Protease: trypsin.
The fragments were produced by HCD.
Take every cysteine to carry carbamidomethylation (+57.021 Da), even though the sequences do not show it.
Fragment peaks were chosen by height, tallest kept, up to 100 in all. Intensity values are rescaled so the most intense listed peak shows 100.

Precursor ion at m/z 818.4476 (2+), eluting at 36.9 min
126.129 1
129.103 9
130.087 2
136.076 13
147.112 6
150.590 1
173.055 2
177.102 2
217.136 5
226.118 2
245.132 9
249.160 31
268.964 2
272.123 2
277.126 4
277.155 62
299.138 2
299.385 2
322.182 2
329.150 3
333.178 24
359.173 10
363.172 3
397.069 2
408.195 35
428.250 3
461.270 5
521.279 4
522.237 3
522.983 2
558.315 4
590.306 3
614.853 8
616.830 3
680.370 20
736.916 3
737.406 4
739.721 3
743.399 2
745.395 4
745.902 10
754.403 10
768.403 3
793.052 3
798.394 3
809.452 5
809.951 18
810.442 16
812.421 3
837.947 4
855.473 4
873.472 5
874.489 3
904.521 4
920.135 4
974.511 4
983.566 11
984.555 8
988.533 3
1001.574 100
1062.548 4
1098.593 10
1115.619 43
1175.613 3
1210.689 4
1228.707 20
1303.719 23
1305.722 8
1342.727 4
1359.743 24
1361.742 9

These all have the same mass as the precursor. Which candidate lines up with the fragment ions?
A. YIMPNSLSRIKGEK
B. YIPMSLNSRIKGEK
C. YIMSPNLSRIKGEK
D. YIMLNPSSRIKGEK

D.

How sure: 99%
Matched peaks: y(1)-H2O (129.103), y(1)-NH3 (130.087), imm. Y (136.076), y(1) (147.112), int. IM-CO (217.136), int. IM (245.132), a(2) (249.160), int. PSS (272.123), b(2) (277.155), y(3) (333.178), int. MLN (359.173), b(3) (408.195), int. IKGE (428.250), y(4) (461.270), b(4) (521.279), y(10)^2+ (558.315), y(11)^2+ (614.853), y(12)^2+ (680.370), y(13)^2+ (736.916), b(13)^2+ (745.395), parent-H2O^2+ (809.452), y(8) (904.521), y(9)-H2O (983.566), y(9)-NH3 (984.555), y(9) (1001.574), b(9) (1062.548), y(10)-NH3 (1098.593), y(10) (1115.619), b(10) (1175.613), y(11)-H2O (1210.689), y(11) (1228.707), b(11) (1303.719), b(12)-H2O (1342.727), y(12) (1359.743)